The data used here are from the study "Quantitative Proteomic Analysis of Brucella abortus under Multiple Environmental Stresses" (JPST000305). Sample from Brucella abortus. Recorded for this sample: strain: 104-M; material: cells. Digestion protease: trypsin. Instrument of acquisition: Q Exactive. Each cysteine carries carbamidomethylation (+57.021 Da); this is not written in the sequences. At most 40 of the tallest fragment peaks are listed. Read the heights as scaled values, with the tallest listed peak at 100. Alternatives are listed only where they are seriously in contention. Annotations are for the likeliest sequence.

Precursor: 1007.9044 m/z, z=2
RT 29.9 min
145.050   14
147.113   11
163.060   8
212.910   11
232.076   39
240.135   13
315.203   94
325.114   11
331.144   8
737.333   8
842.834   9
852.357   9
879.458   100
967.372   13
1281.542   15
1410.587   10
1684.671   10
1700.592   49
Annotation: 147.113 y1 | 232.076 b2 | 315.203 y3 | 331.144 b3 | 737.333 y6 | 842.834 y14++ | 852.357 y7 | 1281.542 y11 | 1410.587 y12 | 1684.671 y14 | 1700.592 b14
Suggested sequence: ACVNCEADKDDCFDPAK
Confidence: 99%
PTMs: only the fixed ones; Elemental formula: C80H123N23O32S3; Monoisotopic mass: 2013.7867 Da; Mass error: +3.8 ppm; Intensity explained: 60%; Bonds covered: 8 of 16; Measured neutral mass: 2013.794 Da; Residues whose order the peaks leave open: A1-C2, N4-C5, A7-D10, C12-D14, P15-A16